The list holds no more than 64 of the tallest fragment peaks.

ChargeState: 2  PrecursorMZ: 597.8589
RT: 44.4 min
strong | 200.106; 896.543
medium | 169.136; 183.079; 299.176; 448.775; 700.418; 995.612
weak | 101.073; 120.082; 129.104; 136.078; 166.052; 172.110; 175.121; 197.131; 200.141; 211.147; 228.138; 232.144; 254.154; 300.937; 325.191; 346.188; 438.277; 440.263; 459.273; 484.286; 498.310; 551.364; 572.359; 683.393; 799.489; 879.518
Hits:
#1 AQVPVQLINGR (prob. 0.99)
Calculated mass: 1193.6881 Da
Mass error: +12.7 ppm
Explained intensity: 96%
Backbone bonds with an ion: 9 of 10
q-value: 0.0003
Observed mass: 1193.703 Da
Fragment ions: y1 = 175.121 | y2 = 232.144 | y3 = 346.188 | y4 = 459.273 | y5 = 572.359 | y6 = 700.418 | y7 = 799.489 | y8 = 896.543 | y8^2 = 448.775 | y9 = 995.612 | y9^2 = 498.310 | b2 = 200.106 | b3 = 299.176 | y6-NH3 = 683.393 | y8-NH3 = 879.518 | y8-NH3^2 = 440.263 | b2-NH3 = 183.079 | a2 = 172.110 | VP-CO internal = 169.136 | VP internal = 197.131 | QV-CO internal = 200.141 | QV internal = 228.138 | QVP internal = 325.191 | PVQL internal = 438.277 | PVQLI internal = 551.364 | immonium Q = 101.073

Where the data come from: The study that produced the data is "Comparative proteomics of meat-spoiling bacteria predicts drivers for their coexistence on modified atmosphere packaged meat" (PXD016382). Recorded for this sample: material: bacterial cells; medium: meat simulation medium; time: exponential growth phase. The peptides come from proteins digested with trypsin. Instrument = Q Exactive HF-X; fragmentation = HCD.